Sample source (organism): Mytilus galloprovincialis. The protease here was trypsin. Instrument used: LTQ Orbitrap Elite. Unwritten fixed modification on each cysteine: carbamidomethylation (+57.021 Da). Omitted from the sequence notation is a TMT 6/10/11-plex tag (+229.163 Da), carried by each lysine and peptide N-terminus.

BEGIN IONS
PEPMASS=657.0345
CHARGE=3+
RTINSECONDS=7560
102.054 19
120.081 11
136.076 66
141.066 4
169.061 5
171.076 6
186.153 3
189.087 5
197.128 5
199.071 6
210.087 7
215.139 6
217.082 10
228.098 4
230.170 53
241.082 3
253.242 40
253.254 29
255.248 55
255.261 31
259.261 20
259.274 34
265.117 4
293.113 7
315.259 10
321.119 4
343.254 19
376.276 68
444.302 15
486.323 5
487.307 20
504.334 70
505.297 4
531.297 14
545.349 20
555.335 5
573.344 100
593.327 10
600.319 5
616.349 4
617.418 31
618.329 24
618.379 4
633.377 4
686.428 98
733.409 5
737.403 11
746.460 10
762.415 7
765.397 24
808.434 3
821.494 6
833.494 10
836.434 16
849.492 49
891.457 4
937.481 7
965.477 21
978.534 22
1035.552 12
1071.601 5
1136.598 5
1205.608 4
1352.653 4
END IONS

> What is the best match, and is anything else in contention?
ITEIYEGTSEIQK, probability 99%

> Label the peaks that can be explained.
  102.054 imm(E)
  136.076 imm(Y)
  171.076 internal-TS-H2O
  189.087 internal-TS
  199.071 internal-SE-H2O
  217.082 internal-SE
  230.170 cleaved tag
  265.117 internal-YE-CO
  293.113 internal-YE
  315.259 a1
  343.254 b1
  376.276 y1
  444.302 b2
  486.323 y2-H2O
  487.307 y2-NH3
  504.334 y2
  545.349 a3
  555.335 b3-H2O
  573.344 b3
  617.418 y3
  686.428 b4
  746.460 y4
  821.494 a5
  833.494 y5
  849.492 b5
  978.534 b6
  1035.552 b7
  1136.598 b8

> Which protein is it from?
Short-chain specific acyl-CoA dehydrogenase, mitochondrial (MGAL_10B091276, A0A8B6E2Q4), residues 385 to 397; the same sequence is also encoded elsewhere (other genes: 2).

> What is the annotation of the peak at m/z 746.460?
The annotation at m/z 746.460 is y4, which stands for the last 4 residues (EIQK), charge 1+.